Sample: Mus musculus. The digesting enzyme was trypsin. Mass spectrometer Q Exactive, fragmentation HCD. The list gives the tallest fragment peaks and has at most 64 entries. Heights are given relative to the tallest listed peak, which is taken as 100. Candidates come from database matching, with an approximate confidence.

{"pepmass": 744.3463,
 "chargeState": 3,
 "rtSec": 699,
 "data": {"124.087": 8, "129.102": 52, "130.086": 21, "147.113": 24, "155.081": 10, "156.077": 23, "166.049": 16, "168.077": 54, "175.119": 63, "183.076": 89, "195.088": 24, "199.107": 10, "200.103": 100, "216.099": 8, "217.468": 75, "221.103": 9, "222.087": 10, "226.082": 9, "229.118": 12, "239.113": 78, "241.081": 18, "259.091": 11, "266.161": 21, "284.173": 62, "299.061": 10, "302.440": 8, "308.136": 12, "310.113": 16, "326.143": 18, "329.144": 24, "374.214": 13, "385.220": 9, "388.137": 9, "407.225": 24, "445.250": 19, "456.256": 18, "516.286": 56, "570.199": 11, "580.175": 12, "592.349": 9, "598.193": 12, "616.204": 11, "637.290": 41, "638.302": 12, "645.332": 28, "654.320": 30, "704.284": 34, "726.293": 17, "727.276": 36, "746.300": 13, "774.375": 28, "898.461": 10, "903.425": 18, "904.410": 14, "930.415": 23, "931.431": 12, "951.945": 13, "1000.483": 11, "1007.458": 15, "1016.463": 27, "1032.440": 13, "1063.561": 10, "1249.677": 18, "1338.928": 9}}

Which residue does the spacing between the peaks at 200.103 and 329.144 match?
Difference 129.041, in line with glutamate (E) (residue mass 129.043).

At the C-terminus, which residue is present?
Arginine, i.e. R.

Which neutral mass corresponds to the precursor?
It is 2230.017 Da, since (m/z − 1.00728) × 3 gives that value.

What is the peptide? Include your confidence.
{"AQEEEAKRQEEEEEAAAQR": "99%"}

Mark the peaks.
* 175.119 = y1
* 183.076 = b2-NH3
* 200.103 = b2
* 329.144 = b3
* 374.214 = y3
* 388.137 = int EEE
* 445.250 = y4
* 516.286 = y5
* 570.199 = b5-NH3
* 645.332 = y6
* 774.375 = y7
* 903.425 = y8
* 951.945 = y16 2+
* 1007.458 = y17-H2O 2+
* 1016.463 = y17 2+

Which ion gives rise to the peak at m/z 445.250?
The identity of the m/z 445.250 peak is y4: the last 4 residues (AAQR), charge 1+.

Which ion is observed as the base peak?
Peak m/z 200.103 -> b2: the first 2 residues (AQ), charge 1+.